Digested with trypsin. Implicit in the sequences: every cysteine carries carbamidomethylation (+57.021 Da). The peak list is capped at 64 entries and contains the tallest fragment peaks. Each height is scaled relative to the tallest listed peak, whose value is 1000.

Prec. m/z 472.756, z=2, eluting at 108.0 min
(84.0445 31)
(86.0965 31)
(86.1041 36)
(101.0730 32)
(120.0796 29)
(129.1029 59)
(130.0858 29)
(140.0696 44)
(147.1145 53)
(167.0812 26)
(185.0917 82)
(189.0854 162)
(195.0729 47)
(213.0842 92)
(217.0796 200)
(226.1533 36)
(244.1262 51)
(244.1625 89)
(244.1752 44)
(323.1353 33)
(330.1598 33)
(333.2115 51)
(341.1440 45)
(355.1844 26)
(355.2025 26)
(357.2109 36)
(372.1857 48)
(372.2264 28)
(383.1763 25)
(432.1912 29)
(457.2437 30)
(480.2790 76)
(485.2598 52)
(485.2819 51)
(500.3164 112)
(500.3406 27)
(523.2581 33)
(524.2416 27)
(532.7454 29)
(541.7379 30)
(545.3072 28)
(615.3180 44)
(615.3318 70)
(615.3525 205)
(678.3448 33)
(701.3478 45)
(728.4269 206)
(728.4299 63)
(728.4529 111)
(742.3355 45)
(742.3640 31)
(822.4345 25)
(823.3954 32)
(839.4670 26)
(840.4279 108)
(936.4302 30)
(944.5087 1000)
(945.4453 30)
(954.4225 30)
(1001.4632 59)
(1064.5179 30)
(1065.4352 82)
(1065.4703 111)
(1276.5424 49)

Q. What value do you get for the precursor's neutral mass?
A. It is 943.497 Da, since (m/z − 1.00728) × 2 gives that value.

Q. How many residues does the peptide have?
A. It contains 8 residues.

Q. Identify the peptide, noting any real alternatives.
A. SEIDKQPK (0.99)

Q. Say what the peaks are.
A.
84.0445,Imm-E-H2O
86.0965,Imm-L/I
129.1029,y1-H2O
130.0858,y1-NH3
147.1145,y1
189.0854,a2
217.0796,b2
226.1533,y2-H2O
244.1625,y2
330.1598,b3
355.2025,y3-NH3
357.2109,int IDK
372.1857,int DKQ
372.2264,y3
500.3164,y4
615.3525,y5
701.3478,b6
728.4299,y6
839.4670,y7-H2O
944.5087,precursor

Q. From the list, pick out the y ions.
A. y1, y2, y3, y4, y5 and y6.

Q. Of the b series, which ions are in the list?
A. b2, b3 and b6.